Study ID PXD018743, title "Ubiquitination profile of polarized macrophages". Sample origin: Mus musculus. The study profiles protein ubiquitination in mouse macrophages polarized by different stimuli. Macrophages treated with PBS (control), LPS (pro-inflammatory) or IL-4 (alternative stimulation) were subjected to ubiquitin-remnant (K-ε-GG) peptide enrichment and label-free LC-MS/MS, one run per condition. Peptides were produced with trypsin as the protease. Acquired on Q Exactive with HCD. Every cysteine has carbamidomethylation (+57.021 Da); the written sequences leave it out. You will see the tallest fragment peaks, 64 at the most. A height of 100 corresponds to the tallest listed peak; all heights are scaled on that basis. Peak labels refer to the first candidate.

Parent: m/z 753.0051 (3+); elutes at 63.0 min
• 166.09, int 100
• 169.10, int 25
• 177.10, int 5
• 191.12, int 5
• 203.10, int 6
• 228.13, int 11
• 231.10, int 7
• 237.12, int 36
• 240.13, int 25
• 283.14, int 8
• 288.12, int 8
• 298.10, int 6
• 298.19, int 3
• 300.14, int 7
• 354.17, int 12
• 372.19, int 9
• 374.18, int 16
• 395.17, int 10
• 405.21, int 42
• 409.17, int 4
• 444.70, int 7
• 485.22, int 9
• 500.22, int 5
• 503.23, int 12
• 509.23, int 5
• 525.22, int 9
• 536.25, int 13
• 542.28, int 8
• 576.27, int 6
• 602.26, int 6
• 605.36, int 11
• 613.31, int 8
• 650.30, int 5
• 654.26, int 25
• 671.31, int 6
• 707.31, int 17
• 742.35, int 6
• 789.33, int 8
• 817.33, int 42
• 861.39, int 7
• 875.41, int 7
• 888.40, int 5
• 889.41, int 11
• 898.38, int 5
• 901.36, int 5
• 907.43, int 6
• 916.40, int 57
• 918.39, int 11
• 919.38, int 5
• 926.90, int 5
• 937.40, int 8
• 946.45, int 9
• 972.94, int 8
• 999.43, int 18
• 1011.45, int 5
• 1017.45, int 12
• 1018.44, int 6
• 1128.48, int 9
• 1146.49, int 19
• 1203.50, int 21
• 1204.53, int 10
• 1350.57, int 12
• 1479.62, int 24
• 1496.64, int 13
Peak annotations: 166.09 is y1; 916.40 is b7; 817.33 is b6; 405.21 is y4; 237.12 is y2; 169.10 is PA internal; 240.13 is PAA internal; 654.26 is b5; 1479.62 is b12; 1203.50 is b10; 1146.49 is b9; 999.43 is b8-H2O; 374.18 is K[+114.0429]M internal; 536.25 is y5; 1350.57 is b11; 1017.45 is b8; 503.23 is EK[+114.0429]M internal; 354.17 is EK[+114.0429]-H2O internal; 918.39 is b14-NH3²⁺; 889.41 is y7-H2O; 228.13 is b2; 485.22 is EK[+114.0429]M-H2O internal; 372.19 is EK[+114.0429] internal; 525.22 is b4; 1128.48 is b9-H2O; 542.28 is K[+114.0429]MPA internal; 789.33 is a6; 288.12 is TEG internal; 231.10 is TE internal; 861.39 is b13²⁺; 300.14 is MPA internal; 203.10 is TE-CO internal; 576.27 is GFEK[+114.0429] internal; 298.10 is CH internal; 907.43 is y7; 602.26 is b10²⁺; 671.31 is y11²⁺; 926.90 is b14²⁺; 650.30 is FEK[+114.0429]M internal; 888.40 is a7; 509.23 is b8²⁺; 500.22 is b8-H2O²⁺; 898.38 is b7-H2O; 409.17 is b6²⁺
Top candidate: VQCHEYVTEGFEK[+114.0429]MPAAF (prob. 99%)
Modifications: a diglycine remnant of ubiquitin on K13; Error: -2.0 ppm; Explained intensity: 81%; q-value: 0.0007; From protein: Prostaglandin reductase 1 (Ptgr1, Q91YR9); Precursor neutral mass: 2255.993 Da; Residues the ladder does not order: V1-Q2, C3-H4, P15-A16